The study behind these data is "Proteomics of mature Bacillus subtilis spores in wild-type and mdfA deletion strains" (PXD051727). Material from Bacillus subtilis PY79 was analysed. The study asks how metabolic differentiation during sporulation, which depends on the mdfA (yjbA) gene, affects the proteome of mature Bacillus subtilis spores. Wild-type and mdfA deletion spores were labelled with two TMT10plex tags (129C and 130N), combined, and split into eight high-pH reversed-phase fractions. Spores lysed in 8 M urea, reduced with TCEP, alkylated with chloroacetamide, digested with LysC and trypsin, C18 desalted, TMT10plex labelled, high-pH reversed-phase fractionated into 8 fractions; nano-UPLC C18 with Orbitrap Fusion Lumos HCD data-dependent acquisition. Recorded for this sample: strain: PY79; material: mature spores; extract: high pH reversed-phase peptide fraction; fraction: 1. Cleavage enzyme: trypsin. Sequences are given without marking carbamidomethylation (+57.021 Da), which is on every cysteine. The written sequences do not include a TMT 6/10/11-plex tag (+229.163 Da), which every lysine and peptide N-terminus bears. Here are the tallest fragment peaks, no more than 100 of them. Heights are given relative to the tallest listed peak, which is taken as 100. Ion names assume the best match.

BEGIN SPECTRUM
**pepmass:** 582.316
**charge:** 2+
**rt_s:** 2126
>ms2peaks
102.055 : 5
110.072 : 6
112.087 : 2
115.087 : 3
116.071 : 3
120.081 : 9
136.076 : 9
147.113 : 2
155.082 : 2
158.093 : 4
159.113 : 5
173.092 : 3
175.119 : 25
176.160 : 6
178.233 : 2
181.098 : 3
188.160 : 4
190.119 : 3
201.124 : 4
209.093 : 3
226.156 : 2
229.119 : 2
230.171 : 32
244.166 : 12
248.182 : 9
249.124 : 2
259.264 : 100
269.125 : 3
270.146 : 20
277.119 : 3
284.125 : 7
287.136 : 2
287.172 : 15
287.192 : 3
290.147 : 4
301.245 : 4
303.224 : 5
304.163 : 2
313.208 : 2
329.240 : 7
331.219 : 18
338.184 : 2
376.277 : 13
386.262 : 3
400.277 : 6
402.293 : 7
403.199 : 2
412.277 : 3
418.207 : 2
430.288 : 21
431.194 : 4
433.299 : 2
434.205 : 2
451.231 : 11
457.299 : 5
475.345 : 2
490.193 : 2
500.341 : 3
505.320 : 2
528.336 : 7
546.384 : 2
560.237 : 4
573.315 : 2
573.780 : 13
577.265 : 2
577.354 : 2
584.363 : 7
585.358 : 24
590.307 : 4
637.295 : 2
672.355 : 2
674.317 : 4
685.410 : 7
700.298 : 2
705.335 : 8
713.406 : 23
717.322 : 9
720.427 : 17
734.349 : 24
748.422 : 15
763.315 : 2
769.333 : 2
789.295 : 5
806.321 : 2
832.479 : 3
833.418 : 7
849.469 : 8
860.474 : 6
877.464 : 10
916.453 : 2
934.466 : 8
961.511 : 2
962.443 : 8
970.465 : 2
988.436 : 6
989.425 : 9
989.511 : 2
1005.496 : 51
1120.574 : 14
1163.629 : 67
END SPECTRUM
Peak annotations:
mz,ion
175.12,y1 +R
304.16,y2 +E
451.23,y3 +F
637.30,y5 +GE
734.35,y6 +P
833.42,y7 +V
331.22,b1 +T
430.29,b2 +V
584.36,b4 +PG
713.41,b5 +E
860.47,b6 +F
989.51,b7 +E
158.09,y1-NH3
287.14,y2-NH3
434.21,y3-NH3
717.32,y6-NH3
412.28,b2-H2O
303.22,a1
402.29,a2
685.41,a5
832.48,a6
573.32,precursor-H2O++
1163.63,precursor
284.13,internal PGE
431.19,internal PGEF
560.24,internal PGEFE
102.06,imm(E)
112.09,imm(R-NH3)
120.08,imm(F)
230.17,cleaved tag
Sequence: TVPGEFER
Chance of being right: 0.99
Runners-up: none
Formula: C49[13C]4H83N12[15N]O16
Calculated monoisotopic mass: 1162.6185 Da
Share of listed intensity explained: 38%
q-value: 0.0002
Source protein: Beta-ketoacyl-[acyl-carrier-protein] synthase III 2 (fabHB, O07600)
Observed mass: 1162.617 Da
Residues the ladder does not order: none